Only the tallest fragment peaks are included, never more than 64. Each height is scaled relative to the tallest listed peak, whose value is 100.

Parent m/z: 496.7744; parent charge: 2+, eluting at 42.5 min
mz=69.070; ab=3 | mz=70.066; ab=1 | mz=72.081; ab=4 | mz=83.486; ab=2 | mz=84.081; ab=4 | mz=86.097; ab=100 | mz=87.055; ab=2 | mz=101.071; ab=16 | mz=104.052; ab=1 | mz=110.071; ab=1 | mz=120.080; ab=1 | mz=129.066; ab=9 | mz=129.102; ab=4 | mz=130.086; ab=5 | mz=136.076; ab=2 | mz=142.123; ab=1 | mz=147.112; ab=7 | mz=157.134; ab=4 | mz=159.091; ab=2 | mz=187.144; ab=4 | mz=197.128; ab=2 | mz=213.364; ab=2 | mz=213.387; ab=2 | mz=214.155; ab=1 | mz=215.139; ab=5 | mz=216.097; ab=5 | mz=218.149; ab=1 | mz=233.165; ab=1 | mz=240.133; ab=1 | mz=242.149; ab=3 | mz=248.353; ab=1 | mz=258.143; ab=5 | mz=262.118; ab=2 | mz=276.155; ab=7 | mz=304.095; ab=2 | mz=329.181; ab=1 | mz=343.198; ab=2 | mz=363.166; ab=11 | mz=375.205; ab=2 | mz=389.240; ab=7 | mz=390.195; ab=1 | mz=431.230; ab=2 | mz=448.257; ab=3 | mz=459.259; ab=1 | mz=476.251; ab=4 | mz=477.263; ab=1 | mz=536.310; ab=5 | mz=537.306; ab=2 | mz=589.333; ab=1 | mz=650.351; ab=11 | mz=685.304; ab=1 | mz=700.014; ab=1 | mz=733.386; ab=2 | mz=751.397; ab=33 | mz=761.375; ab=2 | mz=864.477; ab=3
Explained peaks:
y1	147.112
y2	276.155
y3	389.240
y4	536.310
y5	650.351
y6	751.397
y7	864.477
b2	129.066
b3	242.149
b4	343.198
y1-H2O	129.102
y1-NH3	130.086
y2-H2O	258.143
y6-H2O	733.386
y8-H2O^2	459.259
a2	101.071
a3	214.155
int(IT-CO)	187.144
int(IT-H2O)	197.128
int(IT)	215.139
int(TN)	216.097
int(NF)	262.118
int(ITN)	329.181
int(TNF)	363.166
int(NFI)	375.205
int(ITNF)	476.251
imm(K-NH3)	84.081
imm(L/I)	86.097
imm(N)	87.055
imm(F)	120.080
Best hit: GAITNFIEK [99%]
Mods: none
Molecular formula: C45H73N11O14
Monoisotopic mass: 991.5338 Da
Precursor mass error: +0.4 ppm
Cleavages seen: 7 of 8
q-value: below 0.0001
Order not shown by the fragments: G1-A2

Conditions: The origin of the sample is Maribacter sp. MAR_2009_72. The peptides result from digestion with trypsin. Instrument used: Q Exactive HF. Fragmentation used: HCD.